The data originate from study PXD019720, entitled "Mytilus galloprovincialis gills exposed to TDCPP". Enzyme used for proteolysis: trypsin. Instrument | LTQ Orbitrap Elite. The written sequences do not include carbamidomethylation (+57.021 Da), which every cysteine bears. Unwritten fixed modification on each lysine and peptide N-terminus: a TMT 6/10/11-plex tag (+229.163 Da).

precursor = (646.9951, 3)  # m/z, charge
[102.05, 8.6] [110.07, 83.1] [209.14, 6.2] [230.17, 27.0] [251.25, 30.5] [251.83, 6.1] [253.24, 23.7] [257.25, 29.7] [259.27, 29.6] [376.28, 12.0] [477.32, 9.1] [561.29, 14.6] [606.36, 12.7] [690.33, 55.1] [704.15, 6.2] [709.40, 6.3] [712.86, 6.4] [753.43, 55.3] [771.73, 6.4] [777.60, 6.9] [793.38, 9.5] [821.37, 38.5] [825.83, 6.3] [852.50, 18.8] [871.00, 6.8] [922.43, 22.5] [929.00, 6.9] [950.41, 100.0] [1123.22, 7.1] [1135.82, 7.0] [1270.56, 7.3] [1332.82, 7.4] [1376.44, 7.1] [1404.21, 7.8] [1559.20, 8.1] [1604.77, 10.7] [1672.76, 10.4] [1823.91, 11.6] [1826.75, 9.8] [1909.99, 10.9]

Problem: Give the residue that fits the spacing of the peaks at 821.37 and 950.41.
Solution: That is a gap of 129.04, so it matches glutamate (E) (residue mass 129.04).

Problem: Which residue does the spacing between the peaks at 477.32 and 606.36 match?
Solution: The distance between the peaks is 129.04, which fits the residue mass of glutamate (E), 129.04.

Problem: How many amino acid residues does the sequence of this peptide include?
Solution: The peptide has 12 residues.

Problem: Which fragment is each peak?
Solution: {"376.28": "y1 +K", "477.32": "y2 +T", "606.36": "y3 +E", "753.43": "y4 +F", "852.50": "y5 +V", "561.29": "b3 +MEA", "690.33": "b4 +E", "821.37": "b5 +M", "950.41": "b6 +E", "793.38": "a5", "102.05": "imm E", "110.07": "imm H", "230.17": "tag ion"}

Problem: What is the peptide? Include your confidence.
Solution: MEAEMEHVFETK
Confidence: 99%
Next best: -

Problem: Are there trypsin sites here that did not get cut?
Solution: None.

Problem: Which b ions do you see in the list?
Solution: b3, b4, b5 and b6.

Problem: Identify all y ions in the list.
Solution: y1, y2, y3, y4 and y5.